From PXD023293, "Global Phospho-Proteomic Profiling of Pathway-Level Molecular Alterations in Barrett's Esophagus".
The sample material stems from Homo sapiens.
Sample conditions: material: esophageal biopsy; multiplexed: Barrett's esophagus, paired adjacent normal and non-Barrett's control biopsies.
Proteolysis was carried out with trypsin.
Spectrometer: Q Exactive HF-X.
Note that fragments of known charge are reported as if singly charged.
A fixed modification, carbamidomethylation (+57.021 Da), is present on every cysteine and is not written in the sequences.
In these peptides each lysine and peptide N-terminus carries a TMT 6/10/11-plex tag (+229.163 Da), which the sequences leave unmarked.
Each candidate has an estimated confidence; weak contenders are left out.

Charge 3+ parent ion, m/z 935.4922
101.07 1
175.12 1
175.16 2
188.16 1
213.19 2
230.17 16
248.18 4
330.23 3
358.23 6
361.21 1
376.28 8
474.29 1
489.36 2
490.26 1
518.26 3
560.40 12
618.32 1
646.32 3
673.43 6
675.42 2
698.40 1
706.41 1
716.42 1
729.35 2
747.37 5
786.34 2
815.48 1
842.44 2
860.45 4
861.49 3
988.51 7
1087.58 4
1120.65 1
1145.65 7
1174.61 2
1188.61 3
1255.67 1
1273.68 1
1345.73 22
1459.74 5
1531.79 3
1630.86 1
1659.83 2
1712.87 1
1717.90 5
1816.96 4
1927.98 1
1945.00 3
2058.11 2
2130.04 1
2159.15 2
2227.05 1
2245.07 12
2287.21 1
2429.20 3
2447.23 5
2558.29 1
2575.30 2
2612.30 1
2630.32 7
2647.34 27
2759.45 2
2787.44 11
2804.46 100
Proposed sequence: QCQTLQVSVADAEQRGEN[+0.9840]ALK
How sure: 99%
Runners-up: none
Modifications: deamidation on N18
Molecular formula: C111[13C]8H200N32[15N]2O41S
Theoretical neutral mass: 2803.4540 Da
Share of listed intensity explained: 77%
Bonds covered: 16 of 20
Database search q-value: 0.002
From protein: Keratin, type II cytoskeletal 4 (KRT4, P19013)
Protein positions: 375-395
Taxon: Homo sapiens
Measured neutral mass: 2803.455 Da
Residues whose order the peaks leave open: A10-D11, A12-E13, Q14-R15, G16-E17
Marked peaks: immonium Q 101.07 | tag ion 230.17 | a1+ 330.23 | b1+ 358.23 | y1+ 376.28 | y2+ 489.36 | a2+ 490.26 | b2+ 518.26 | y3+ 560.40 | a3+ 618.32 | b3+ 646.32 | y4+ 675.42 | b4-H2O+ 729.35 | b4+ 747.37 | b5-H2O+ 842.44 | b5+ 860.45 | y6+ 861.49 | b6+ 988.51 | b7+ 1087.58 | y8+ 1145.65 | b8+ 1174.61 | b9-H2O+ 1255.67 | b9+ 1273.68 | y10+ 1345.73 | b11+ 1459.74 | y12+ 1531.79 | y13+ 1630.86 | b13+ 1659.83 | y14+ 1717.90 | y15+ 1816.96 | y16+ 1945.00 | y17+ 2058.11 | b17+ 2130.04 | y18+ 2159.15 | b18-H2O+ 2227.05 | b18+ 2245.07 | y19+ 2287.21 | b20+ 2429.20 | y20+ 2447.23 | parent+ 2804.46